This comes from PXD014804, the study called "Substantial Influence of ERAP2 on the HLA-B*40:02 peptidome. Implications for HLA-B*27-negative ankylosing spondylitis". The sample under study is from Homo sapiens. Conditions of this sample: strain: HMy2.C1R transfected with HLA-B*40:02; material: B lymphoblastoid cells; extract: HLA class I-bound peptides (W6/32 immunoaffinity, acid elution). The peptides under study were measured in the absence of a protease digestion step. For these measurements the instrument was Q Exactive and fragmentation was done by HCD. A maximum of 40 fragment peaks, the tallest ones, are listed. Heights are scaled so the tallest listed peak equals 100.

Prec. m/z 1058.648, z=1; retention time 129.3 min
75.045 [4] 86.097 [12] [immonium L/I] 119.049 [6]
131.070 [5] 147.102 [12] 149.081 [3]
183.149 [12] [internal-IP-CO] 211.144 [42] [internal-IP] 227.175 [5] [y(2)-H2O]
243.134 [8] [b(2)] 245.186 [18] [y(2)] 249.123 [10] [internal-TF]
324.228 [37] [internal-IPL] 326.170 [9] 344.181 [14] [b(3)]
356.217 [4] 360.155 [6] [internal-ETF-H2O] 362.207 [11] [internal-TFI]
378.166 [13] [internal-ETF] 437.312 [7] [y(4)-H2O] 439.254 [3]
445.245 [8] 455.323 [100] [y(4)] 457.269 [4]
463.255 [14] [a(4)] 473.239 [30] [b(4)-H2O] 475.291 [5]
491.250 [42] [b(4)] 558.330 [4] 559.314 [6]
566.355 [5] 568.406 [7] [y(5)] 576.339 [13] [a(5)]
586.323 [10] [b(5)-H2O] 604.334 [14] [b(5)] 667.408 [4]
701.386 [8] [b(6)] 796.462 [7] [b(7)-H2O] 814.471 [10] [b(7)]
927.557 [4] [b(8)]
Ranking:
- IETFIPLLL	near certain, 99%
Modified residues: none | Calculated mass: 1057.6423 Da | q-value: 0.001 | Protein's organism: Homo sapiens | Neutral mass: 1057.641 Da